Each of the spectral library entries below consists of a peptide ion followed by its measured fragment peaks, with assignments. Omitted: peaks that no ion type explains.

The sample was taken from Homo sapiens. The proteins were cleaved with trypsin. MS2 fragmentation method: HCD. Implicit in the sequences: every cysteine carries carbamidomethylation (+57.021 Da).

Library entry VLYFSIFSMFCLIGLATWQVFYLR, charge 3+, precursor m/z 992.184
101.072 8 imm(Q)
104.053 13 imm(M)
120.081 100 imm(F)
133.043 23 imm(C(cam))
136.076 86 imm(Y)
143.118 15 internal-IG-CO
159.092 41 imm(W)
171.113 13 internal-IG
175.120 44 y(1)
185.129 8 internal-LA
185.166 41 a(2)
199.181 9 internal-LI-CO
201.124 10 internal-SI
213.160 48 b(2)
227.176 10 internal-LI
228.135 8 internal-QV
242.150 12 internal-GLA
246.128 9 internal-CL-CO
249.160 11 internal-LY-CO
261.161 10 internal-IF
274.122 11 internal-CL
277.155 14 internal-LY
283.145 19 internal-YF-CO
288.135 11 internal-TW
288.204 19 y(2)
308.108 9 internal-FC
311.139 14 internal-YF
376.225 18 b(3)
421.193 9 internal-FCL
451.268 34 y(3)
592.317 12 y(9)²⁺
598.338 38 y(4)
697.407 32 y(5)
705.404 17 b(6)-H2O
825.467 43 y(6)
939.494 9 b(8)-H2O
1011.545 46 y(7)
1112.594 58 y(8)
1165.615 8 y(9)-H2O
1183.631 58 y(9)
1296.726 12 y(10)
1335.734 14 y(11)-H2O
1353.740 59 y(11)
1466.820 15 y(12)
ID confidence: 99%

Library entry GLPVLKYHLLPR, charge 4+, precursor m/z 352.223
110.071 4 imm(H)
143.118 100 a(2)
158.092 4 y(1)-NH3
169.133 68 internal-PV-CO
171.113 11 b(2)
175.119 36 y(1)
183.149 76 internal-LP-CO
197.129 22 internal-PV
211.144 17 internal-LP
242.187 10 internal-LK
272.171 23 y(2)
301.129 12 internal-YH
318.203 15 y(5)²⁺
385.255 30 y(3)
399.736 15 y(6)²⁺
405.249 4 internal-LKY
412.592 53 y(10)³⁺
455.274 3 y(7)-NH3²⁺
463.784 23 y(7)²⁺
498.340 41 y(4)
520.323 63 y(8)²⁺
542.307 12 internal-LKYH
569.858 31 y(9)²⁺
635.397 42 y(5)
798.459 46 y(6)
926.553 5 y(7)
ID confidence: 99%